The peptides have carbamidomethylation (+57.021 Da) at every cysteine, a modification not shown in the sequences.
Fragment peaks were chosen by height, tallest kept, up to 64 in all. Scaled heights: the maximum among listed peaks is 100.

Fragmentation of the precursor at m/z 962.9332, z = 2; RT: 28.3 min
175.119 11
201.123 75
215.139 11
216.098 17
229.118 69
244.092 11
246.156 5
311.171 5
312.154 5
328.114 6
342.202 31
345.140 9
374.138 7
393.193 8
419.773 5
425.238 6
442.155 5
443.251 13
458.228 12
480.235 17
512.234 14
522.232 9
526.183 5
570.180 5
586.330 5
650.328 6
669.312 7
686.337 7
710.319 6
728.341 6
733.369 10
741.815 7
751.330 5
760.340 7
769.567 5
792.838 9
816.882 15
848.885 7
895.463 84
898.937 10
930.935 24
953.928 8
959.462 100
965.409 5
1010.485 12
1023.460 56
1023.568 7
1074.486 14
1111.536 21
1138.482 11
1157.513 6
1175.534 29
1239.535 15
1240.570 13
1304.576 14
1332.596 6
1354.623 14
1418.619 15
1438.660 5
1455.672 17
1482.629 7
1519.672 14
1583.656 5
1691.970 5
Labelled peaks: {"y1+": 175.119, "y2+": 246.156, "y3+": 393.193, "y4+": 522.232, "y5+": 650.328, "y8+": 1023.460, "y8++": 512.234, "y9+": 1138.482, "y10+": 1239.535, "y12+": 1482.629, "y12++": 741.815, "y13+": 1583.656, "y14++": 848.885, "b2+": 229.118, "b3+": 342.202, "b4+": 443.251, "b6+": 686.337, "y5-CH4SO+": 586.330, "y6-CH4SO+": 733.369, "y8-CH4SO+": 959.462, "y8-CH4SO++": 480.235, "y9-CH4SO+": 1074.486, "y10-CH4SO+": 1175.534, "y11-CH4SO+": 1304.576, "y12-CH4SO+": 1418.619, "y13-CH4SO+": 1519.672, "y14-CH4SO++": 816.882, "b4-H2O+": 425.238, "b6-NH3+": 669.312, "a2+": 201.123, "prec-CH4SO++": 930.935, "prec-H2O++": 953.928, "int TNE": 345.140, "int PEM[+15.9949]": 374.138}
Candidates, best first:
  DILTNETDPEM[+15.9949]KEM[+15.9949]AR	0.99
Elemental formula: C77H129N21O32S2 | Calculated mass: 1923.8554 Da | Precursor mass error: -1.8 ppm | Share of listed intensity explained: 66% | Organism: Prevotella intermedia | Measured neutral mass: 1923.852 Da | Residues whose order the peaks leave open: D1-I2, N5-E6, P9-M11

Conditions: The sample is from Prevotella intermedia ATCC 25611 = DSM 20706. Recorded for this sample: strain: ATCC 25611; medium: brain-heart infusion and tryptic soy broth with hemin, vitamin K and cysteine; time: 24 h growth. Proteins were digested with trypsin. Instrument | Orbitrap Fusion Lumos.